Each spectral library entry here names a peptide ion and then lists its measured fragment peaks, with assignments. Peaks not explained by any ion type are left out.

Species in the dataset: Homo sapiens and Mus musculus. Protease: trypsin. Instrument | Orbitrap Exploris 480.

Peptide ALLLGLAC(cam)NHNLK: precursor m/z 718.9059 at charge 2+
1) 129.102, 11 y1-H2O
2) 147.112, 12 y1
3) 157.133, 51 a2
4) 171.112, 6 internal LG
5) 185.128, 100 b2
6) 199.180, 22 internal LL-CO
7) 227.175, 13 internal LL
8) 242.149, 13 internal GLA
9) 252.108, 6 internal NH
10) 260.196, 6 y2
11) 284.196, 15 internal LLG
12) 298.212, 63 b3
13) 355.233, 16 internal LGLA
14) 357.212, 2 y3-NH3
15) 374.239, 10 y3
16) 397.281, 2 internal LLLG
17) 411.295, 3 b4
18) 428.709, 6 y7^2
19) 440.323, 7 a5
20) 468.317, 9 b5
21) 483.176, 3 internal AC(cam)NH
22) 485.248, 4 y8^2
23) 511.298, 15 y4
24) 513.760, 16 y9^2
25) 526.182, 4 internal C(cam)NHN
26) 570.302, 17 y10^2
27) 608.316, 3 y5-NH3
28) 625.341, 9 y5
29) 626.845, 6 y11^2
30) 768.340, 7 y6-NH3
31) 785.371, 22 y6
32) 839.381, 8 y7-NH3
33) 856.407, 48 y7
34) 952.458, 6 y8-NH3
35) 969.490, 16 y8
36) 1009.487, 20 y9-NH3
37) 1026.512, 95 y9
38) 1122.569, 9 y10-NH3
39) 1139.597, 41 y10
40) 1235.649, 2 y11-NH3
41) 1252.681, 11 y11
42) 1290.693, 1 b12
Estimated probability: 0.99

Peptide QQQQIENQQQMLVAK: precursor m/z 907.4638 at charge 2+
1) 129.102, 28 y1-H2O
2) 130.086, 17 y1-NH3
3) 147.112, 38 y1
4) 200.139, 9 y2-H2O
5) 218.149, 81 y2
6) 239.113, 47 b2-H2O
7) 240.097, 95 b2-NH3
8) 257.124, 100 b2
9) 317.218, 47 y3
10) 367.172, 23 b3-H2O
11) 368.156, 88 b3-NH3
12) 371.167, 8 internal NQQ
13) 385.183, 52 b3
14) 430.302, 29 y4
15) 495.231, 27 b4-H2O
16) 496.214, 55 b4-NH3
17) 501.249, 4 internal QQML
18) 513.241, 11 b4
19) 561.342, 24 y5
20) 608.314, 20 b5-H2O
21) 609.299, 25 b5-NH3
22) 626.325, 7 b5
23) 689.401, 17 y6
24) 737.357, 14 b6-H2O
25) 770.404, 6 y13-H2O^2
26) 800.436, 7 y7-NH3
27) 817.460, 14 y7
28) 851.401, 7 b7-H2O
29) 852.388, 12 b7-NH3
30) 898.459, 13 prec-H2O^2
31) 898.959, 22 prec-NH3^2
32) 928.492, 6 y8-NH3
33) 945.520, 10 y8
34) 979.454, 11 b8-H2O
35) 980.448, 14 b8-NH3
36) 1059.559, 29 y9
37) 1107.519, 7 b9-H2O
38) 1108.516, 8 b9-H2O 13C
39) 1170.590, 7 y10-H2O
40) 1171.581, 11 y10-NH3
41) 1188.602, 58 y10
42) 1235.578, 7 b10-H2O
43) 1236.569, 8 b10-NH3
44) 1284.662, 3 y11-NH3
45) 1301.687, 28 y11
46) 1366.617, 8 b11-H2O
47) 1411.737, 3 y12-H2O
48) 1412.722, 9 y12-NH3
49) 1429.744, 11 y12
50) 1479.698, 7 b12-H2O
51) 1540.780, 8 y13-NH3
52) 1557.806, 8 y13
53) 1578.774, 3 b13-H2O
54) 1579.771, 5 b13-H2O 13C
Estimated probability: 0.99

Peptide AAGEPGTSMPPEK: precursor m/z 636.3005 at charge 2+
1) 129.102, 5 y1-H2O
2) 130.086, 3 y1-NH3
3) 143.081, 34 b2
4) 147.113, 8 y1
5) 155.081, 11 internal PG
6) 159.076, 8 internal GT
7) 187.071, 33 internal GE
8) 200.103, 44 b3
9) 227.102, 6 internal EP
10) 238.118, 3 internal PGT-H2O
11) 256.129, 5 internal PGT
12) 258.108, 11 internal AGE
13) 258.145, 3 y2-H2O
14) 284.124, 4 internal GEP
15) 301.150, 16 a4
16) 324.155, 6 internal PPE
17) 329.145, 10 b4
18) 343.162, 4 internal PGTS
19) 355.197, 1 y3-H2O
20) 373.208, 12 y3
21) 452.250, 8 y4-H2O
22) 463.226, 13 y9-H2O^2
23) 470.260, 100 y4
24) 472.231, 33 y9^2
25) 474.201, 4 internal PGTSM
26) 571.254, 4 internal PGTSMP
27) 601.301, 7 y5
28) 688.332, 7 y6
29) 789.380, 8 y7
30) 828.394, 2 y8-H2O
31) 846.400, 18 y8
32) 925.442, 4 y9-H2O
33) 943.453, 66 y9
34) 1054.483, 1 y10-H2O
35) 1129.519, 4 y11
Estimated probability: 0.99

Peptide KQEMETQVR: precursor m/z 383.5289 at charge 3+
1) 120.080, 71 b2-H2O^2
2) 158.092, 29 y1-NH3
3) 175.119, 100 y1
4) 240.133, 17 b2-NH3
5) 257.160, 22 b2
6) 274.187, 37 y2
7) 368.193, 16 b3-H2O
8) 369.174, 11 b3-NH3
9) 373.182, 25 y6-H2O^2
10) 385.219, 34 y3-NH3
11) 386.201, 29 b3
12) 389.148, 7 internal QEM
13) 402.246, 50 y3
14) 500.217, 8 b4-NH3
15) 503.293, 57 y4
16) 517.243, 16 b4
17) 614.325, 26 y5-H2O
18) 632.336, 14 y5
19) 646.287, 7 b5
Estimated probability: 0.99

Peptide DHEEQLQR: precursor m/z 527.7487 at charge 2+
1) 158.092, 4 y1-NH3
2) 175.119, 33 y1
3) 225.098, 33 a2
4) 235.082, 22 b2-H2O
5) 253.093, 100 b2
6) 267.108, 8 internal HE
7) 286.151, 8 y2-NH3
8) 303.177, 9 y2
9) 364.125, 8 b3-H2O
10) 369.140, 5 internal EEQ-H2O
11) 382.136, 19 b3
12) 387.150, 4 internal EEQ
13) 399.235, 4 y3-NH3
14) 416.262, 10 y3
15) 461.231, 3 y7-H2O^2
16) 461.726, 3 y7-NH3^2
17) 470.235, 29 y7^2
18) 511.176, 7 b4
19) 518.743, 11 prec-H2O^2
20) 544.320, 19 y4
21) 621.224, 2 b5-H2O
22) 639.237, 5 b5
23) 655.353, 5 y5-H2O
24) 673.362, 48 y5
25) 752.320, 3 b6
26) 784.394, 11 y6-H2O
27) 785.383, 8 y6-NH3
28) 802.404, 94 y6
Estimated probability: 0.99